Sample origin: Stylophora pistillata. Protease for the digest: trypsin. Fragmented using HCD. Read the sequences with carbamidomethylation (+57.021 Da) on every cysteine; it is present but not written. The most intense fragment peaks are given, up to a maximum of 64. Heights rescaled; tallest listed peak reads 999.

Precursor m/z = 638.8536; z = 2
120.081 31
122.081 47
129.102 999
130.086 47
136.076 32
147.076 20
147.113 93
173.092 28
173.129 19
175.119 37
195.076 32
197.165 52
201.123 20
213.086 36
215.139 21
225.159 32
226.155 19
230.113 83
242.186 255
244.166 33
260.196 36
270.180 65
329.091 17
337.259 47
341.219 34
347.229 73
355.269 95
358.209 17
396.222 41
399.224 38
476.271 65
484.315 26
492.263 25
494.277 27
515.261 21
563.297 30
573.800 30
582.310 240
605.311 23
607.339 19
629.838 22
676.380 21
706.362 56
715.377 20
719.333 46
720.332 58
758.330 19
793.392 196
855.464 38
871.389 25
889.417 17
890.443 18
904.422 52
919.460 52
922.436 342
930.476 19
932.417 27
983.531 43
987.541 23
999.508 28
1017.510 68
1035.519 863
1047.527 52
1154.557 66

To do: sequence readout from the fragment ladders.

A precursor at m/z 638.8536 with charge 2+ means a neutral mass of 1275.693 Da.

y ladder (C-terminus first), start = water + proton (19.018):
y1 147.113: +128.095 = K
y2 260.196: +113.083 = L/I
y3 347.229: +87.033 = S
y4 476.271: +129.042 = E
y5 605.311: +129.040 = E
y6 706.362: +101.051 = T
y7 793.392: +87.030 = S
y8 922.436: +129.044 = E
y9 1035.519: +113.083 = L/I
From the final y ion to the whole peptide (MH+): 241.18 = possibly K + L/I (order not shown)

b-ion series, N-terminus onward, starting at 1.007 (a proton):
b2 242.186: +241.179 = possibly K + L/I (order not shown)
b3 355.269: +113.083 = L/I
b4 484.315: +129.046 = E
b 930.476: +446.161 = a stretch of undetermined residues
b 1017.510: +87.034 = S
From the last b ion to the whole peptide (MH+ - H2O): 241.18 = possibly K + L/I (order not shown)

The steps fix [241.179 Da]LESTEESLK, where a mass stands for residues that they leave open. L = Leu or Ile.

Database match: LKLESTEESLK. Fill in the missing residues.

241.179: LK, 241.179 by calculation
The whole peptide comes to 1275.692 Da, against 1275.693 measured.

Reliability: 0.99
What each peak is:
y1-18: 129.102
y1-17: 130.086
y1: 147.113
int. SL-28: 173.129
int. SL: 201.123
b2-17: 225.159
b2: 242.186
y2: 260.196
b3-18: 337.259
y3: 347.229
b3: 355.269
y4: 476.271
b4: 484.315
y10-17^2: 573.800
y10^2: 582.310
y5: 605.311
y6: 706.362
y7: 793.392
y8-18: 904.422
y8: 922.436
b8: 930.476
b9: 1017.510
y9: 1035.519